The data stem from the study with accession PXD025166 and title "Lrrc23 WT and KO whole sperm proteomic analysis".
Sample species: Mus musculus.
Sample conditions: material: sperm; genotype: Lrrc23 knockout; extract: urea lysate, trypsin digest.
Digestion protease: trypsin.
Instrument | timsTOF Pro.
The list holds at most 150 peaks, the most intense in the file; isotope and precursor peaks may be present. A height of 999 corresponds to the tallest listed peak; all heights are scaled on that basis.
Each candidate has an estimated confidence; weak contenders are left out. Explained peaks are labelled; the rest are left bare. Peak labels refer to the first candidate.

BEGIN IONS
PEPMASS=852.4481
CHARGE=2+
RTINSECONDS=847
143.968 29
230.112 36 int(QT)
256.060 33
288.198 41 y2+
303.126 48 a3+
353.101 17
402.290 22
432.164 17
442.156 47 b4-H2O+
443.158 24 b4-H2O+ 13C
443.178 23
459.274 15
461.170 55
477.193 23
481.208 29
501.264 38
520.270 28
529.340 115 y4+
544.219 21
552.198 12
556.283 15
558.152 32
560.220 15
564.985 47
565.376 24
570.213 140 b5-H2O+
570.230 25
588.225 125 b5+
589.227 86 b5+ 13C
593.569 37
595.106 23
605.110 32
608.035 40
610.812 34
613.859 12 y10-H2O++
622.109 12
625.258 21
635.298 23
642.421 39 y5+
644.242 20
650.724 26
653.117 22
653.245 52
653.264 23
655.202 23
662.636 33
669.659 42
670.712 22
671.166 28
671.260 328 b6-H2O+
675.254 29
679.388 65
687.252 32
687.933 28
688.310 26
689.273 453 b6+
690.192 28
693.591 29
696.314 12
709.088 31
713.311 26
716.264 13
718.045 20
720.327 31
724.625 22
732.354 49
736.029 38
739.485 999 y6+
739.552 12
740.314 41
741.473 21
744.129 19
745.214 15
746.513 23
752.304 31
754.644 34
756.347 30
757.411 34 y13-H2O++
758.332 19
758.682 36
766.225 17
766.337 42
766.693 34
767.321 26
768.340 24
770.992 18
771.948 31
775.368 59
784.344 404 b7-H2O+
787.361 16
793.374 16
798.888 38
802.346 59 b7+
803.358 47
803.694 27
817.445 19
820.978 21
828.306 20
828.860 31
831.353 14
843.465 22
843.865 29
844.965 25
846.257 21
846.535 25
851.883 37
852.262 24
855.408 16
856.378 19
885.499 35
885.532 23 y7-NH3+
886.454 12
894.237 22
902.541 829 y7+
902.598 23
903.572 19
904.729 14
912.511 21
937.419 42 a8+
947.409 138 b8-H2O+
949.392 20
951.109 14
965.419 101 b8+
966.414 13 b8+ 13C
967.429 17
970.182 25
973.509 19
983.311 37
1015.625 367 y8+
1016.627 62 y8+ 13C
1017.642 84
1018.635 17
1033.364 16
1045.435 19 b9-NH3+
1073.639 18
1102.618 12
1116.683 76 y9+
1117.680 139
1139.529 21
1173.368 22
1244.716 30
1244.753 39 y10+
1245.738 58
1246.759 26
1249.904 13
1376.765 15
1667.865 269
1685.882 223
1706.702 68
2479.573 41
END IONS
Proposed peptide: (+57.02)-DGTEQTIYPIQIIR
Confidence: fair
Measured neutral mass: 1702.882 Da